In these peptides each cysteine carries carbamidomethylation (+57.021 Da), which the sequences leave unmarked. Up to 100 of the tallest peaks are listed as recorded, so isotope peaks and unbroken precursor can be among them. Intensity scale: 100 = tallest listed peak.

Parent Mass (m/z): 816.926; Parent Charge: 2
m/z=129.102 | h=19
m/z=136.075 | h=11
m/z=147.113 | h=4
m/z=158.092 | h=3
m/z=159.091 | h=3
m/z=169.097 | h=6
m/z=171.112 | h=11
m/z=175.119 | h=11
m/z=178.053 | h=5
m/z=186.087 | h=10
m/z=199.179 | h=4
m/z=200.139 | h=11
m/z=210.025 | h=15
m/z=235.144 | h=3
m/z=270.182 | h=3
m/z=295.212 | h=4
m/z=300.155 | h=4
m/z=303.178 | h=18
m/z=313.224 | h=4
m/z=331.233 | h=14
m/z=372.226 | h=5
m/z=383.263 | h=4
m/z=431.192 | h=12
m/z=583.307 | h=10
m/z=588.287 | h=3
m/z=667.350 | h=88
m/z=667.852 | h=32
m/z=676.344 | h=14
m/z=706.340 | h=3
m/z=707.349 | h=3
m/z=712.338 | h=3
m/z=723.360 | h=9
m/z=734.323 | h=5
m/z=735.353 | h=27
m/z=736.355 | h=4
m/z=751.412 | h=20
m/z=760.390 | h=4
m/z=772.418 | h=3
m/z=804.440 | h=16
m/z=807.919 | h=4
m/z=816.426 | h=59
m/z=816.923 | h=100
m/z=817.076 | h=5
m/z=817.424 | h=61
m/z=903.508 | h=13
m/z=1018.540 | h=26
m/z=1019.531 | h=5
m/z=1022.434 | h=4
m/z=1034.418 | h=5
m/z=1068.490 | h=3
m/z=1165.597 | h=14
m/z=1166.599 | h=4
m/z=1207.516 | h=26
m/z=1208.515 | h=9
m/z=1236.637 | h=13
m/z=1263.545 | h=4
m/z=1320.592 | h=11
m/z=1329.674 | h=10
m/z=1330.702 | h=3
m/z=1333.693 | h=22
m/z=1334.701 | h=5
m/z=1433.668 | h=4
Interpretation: LGEPAFDVKECVLR
ID confidence: 99%
Formula: C72H117N19O22S
Theoretical neutral mass: 1631.8341 Da
Matched intensity: 57%
Species: Pseudomonas aeruginosa
Neutral mass: 1631.837 Da
Explained peaks: 158.092 = y1-NH3, 169.097 = int PA, 171.112 = b2, 175.119 = y1, 300.155 = b3, 431.192 = int PAFD, 583.307 = y9++, 667.350 = y11++, 667.852 = y11++ isotope, 676.344 = y5, 723.360 = y12-NH3++, 760.390 = y13++, 804.440 = y6, 807.919 = parent-H2O++, 816.923 = parent++, 817.424 = parent++ isotope, 903.508 = y7, 1018.540 = y8, 1165.597 = y9, 1166.599 = y9 isotope, 1236.637 = y10, 1333.693 = y11, 1334.701 = y11 isotope

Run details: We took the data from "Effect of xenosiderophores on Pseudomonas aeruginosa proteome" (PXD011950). Sample species: Pseudomonas aeruginosa PAO1. Sample details: strain: PAO1; material: cell lysate; medium: iron-starvation medium. Digestion enzyme: trypsin. Tandem mass spectra were obtained on Q Exactive.